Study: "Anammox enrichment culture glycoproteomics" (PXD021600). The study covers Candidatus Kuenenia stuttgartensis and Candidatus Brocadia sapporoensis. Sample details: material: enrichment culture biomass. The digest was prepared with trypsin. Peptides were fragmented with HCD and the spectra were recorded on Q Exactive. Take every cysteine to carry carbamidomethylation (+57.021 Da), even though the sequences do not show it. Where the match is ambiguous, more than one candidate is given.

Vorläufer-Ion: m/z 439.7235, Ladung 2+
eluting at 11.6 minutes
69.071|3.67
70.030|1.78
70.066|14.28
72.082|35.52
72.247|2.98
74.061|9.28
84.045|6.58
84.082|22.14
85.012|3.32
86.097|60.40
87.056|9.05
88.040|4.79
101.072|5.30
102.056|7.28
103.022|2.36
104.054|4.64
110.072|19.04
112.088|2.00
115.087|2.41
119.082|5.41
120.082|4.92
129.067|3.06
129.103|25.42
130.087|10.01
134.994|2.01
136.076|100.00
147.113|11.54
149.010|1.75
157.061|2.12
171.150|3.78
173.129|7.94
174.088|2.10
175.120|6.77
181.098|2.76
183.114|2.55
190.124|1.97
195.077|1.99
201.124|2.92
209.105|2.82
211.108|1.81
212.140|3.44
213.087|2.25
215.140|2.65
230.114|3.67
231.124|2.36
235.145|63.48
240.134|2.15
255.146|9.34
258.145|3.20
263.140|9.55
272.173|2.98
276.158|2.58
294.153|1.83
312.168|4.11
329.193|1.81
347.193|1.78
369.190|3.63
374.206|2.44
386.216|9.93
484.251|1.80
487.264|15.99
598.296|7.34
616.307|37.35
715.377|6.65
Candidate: YVETGGPR
Estimated confidence: 99%
Modifications: none
Elemental formula: C38H59N11O13
Theoretical neutral mass: 877.4294 Da
Mass error: +3.5 ppm
Backbone bonds with an ion: 7 of 7
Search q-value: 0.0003
From protein: Exported protein (KsCSTR_00780, Q1PV56)
Precursor neutral mass: 877.432 Da
Fragment ions:
* 175.120 = y1 +R
* 272.173 = y2 +P
* 329.193 = y3 +G
* 386.216 = y4 +G
* 487.264 = y5 +T
* 616.307 = y6 +E
* 715.377 = y7 +V
* 263.140 = b2 +YV
* 255.146 = y2-NH3
* 312.168 = y3-NH3
* 369.190 = y4-NH3
* 598.296 = y6-H2O
* 235.145 = a2
* 70.066 = P immonium
* 72.082 = V immonium
* 74.061 = T immonium
* 84.045 = E-H2O immonium
* 102.056 = E immonium
* 112.088 = R-NH3 immonium
* 136.076 = Y immonium